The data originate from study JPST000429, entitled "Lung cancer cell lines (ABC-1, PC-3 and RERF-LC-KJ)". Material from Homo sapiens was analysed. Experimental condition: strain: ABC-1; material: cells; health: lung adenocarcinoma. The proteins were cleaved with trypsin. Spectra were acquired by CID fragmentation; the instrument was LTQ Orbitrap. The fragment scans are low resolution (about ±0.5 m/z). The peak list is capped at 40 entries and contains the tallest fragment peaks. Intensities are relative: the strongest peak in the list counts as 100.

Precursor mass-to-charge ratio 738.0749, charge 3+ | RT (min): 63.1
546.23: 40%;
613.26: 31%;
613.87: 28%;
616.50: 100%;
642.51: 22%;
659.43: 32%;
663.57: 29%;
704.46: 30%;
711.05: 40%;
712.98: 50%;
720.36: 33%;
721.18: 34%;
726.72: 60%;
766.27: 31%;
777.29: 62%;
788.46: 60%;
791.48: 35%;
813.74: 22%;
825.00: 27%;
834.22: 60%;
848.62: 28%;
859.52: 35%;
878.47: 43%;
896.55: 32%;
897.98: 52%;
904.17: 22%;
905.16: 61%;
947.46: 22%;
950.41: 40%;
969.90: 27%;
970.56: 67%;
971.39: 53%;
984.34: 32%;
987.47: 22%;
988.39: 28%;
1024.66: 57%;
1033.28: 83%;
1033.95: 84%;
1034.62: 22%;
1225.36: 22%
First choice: [Gln->pyro-Glu]-QYLRDLPENLLTKELMPR
Estimated confidence: 55%
Runners-up: LPLQIEVSDTELSQIKGWR (confidence 15%); something unlisted (confidence 30%)
More than one peptide fits the precursor and some of the fragments.
Peak annotations (best match): 613.26 = b10^2+; 659.43 = b5; 663.57 = y11-H2O^2+; 720.36 = b12^2+; 721.18 = y12^2+; 777.29 = y13^2+; 904.17 = y15-H2O^2+; 969.90 = y16^2+; 987.47 = y8